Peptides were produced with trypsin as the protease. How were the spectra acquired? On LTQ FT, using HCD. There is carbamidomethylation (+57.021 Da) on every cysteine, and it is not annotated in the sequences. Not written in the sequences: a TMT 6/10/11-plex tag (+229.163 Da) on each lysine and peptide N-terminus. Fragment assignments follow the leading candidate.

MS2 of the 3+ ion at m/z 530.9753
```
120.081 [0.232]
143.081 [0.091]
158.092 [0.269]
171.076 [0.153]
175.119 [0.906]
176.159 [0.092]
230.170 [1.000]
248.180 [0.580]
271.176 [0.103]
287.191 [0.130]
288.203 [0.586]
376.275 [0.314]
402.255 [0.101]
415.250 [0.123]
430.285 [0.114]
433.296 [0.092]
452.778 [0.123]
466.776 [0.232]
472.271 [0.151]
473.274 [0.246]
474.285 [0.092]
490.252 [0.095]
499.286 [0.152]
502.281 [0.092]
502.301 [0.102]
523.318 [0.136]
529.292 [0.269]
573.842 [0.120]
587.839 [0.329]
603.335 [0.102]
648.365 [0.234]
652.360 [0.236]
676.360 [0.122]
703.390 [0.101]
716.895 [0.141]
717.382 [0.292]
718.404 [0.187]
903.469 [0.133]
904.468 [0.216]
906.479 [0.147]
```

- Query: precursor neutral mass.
  1589.904 Da, obtained as 3 × (m/z − 1.00728).

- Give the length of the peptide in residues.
  9 amino acid residues.

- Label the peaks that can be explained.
  y1 +R 175.12
y2 +L 288.20
b3++ +KSE 402.26
b4++ +E 466.78
b5++ +L 523.32
b6++ +E 587.84
b7++ +E 652.36
y1-NH3 158.09
y2-NH3 271.18
cleaved tag 230.17

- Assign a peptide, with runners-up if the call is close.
  KSEELEELR (almost certain)

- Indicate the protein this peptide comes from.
  Paramyosin (A0A286QYA2), residues 304 to 312.